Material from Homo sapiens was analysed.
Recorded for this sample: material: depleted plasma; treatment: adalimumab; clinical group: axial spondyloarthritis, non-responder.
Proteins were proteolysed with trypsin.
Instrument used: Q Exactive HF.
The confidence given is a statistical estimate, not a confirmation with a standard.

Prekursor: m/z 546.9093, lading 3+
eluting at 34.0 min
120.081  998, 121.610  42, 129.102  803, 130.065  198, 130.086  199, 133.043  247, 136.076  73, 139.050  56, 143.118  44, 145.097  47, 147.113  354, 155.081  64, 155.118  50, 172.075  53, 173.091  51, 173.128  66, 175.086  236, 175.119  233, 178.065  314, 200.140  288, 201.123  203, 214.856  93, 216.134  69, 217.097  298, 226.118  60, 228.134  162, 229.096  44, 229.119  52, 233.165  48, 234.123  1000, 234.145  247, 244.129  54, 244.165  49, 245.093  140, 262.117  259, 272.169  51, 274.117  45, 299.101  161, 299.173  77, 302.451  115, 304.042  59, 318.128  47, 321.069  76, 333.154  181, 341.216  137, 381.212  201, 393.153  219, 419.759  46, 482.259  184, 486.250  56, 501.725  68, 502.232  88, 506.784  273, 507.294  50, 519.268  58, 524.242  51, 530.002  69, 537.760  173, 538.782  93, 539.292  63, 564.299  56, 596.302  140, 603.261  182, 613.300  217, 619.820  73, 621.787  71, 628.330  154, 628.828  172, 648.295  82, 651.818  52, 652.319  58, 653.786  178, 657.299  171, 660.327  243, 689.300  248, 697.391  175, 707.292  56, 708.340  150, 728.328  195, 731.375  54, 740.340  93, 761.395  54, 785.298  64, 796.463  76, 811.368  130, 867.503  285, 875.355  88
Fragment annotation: immonium F (120.08), y1-H2O (129.10), y1-NH3 (130.09), y1 (147.11), y2-H2O (216.13), a2 (234.12), y2 (234.15), b2-NH3 (245.09), b2 (262.12), b3 (333.15), y3 (381.21), y4 (482.26), y8 2+ (502.23), y10 2+ (603.26), y5 (613.30), y11-CH4SO 2+ (621.79), y11 2+ (653.79), y12 2+ (689.30), y6 (728.33), y7-CH4SO (811.37), y7 (875.36)
Top candidate: NFATSN(deam)KM(ox)DMTFSK
Assignment confidence: good
Next best: none in contention
Modifications: deamidation on N6 and oxidation on M8
Chemical formula: C69H107N17O25S2
Matched intensity: 45%
Cleavages seen: 11 of 13
Protein: Apolipoprotein B-100 (APOB, P04114)
Location: 1580-1593
Residues the ladder does not order: N1-F2, S5-N6